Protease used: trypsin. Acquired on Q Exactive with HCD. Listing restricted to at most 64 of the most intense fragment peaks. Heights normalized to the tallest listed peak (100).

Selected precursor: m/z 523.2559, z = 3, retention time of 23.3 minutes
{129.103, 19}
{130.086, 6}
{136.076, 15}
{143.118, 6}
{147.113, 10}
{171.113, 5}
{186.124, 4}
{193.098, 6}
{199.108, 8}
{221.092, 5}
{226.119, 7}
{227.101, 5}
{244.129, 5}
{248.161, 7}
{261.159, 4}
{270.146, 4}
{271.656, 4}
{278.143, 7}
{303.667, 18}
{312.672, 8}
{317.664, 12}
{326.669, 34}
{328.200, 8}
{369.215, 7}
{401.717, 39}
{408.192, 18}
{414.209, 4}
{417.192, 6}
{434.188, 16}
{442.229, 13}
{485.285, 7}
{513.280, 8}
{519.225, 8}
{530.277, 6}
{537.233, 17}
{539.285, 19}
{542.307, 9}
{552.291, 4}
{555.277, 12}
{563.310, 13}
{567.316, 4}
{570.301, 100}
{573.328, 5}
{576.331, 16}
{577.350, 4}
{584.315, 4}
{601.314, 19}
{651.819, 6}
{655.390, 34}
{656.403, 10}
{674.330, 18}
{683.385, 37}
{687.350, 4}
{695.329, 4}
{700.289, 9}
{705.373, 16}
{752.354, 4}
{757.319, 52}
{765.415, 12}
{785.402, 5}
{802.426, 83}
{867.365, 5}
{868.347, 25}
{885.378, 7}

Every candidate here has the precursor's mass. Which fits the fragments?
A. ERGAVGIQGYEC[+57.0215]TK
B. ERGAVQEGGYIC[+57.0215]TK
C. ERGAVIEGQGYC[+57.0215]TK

Option A.

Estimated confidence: 99%
Annotated peaks:
  147.11 y1
  248.16 y2
  408.19 y3
  537.23 y4
  757.32 y6
  885.38 y7
  414.21 b4
  513.28 b5
  570.30 b6
  683.39 b7
  129.10 y1-H2O
  130.09 y1-NH3
  519.23 y4-H2O
  867.37 y7-H2O
  868.35 y7-NH3
  434.19 y7-H2O(2+)
  552.29 b6-H2O
  485.29 a5
  542.31 a6
  655.39 a7
  136.08 imm Y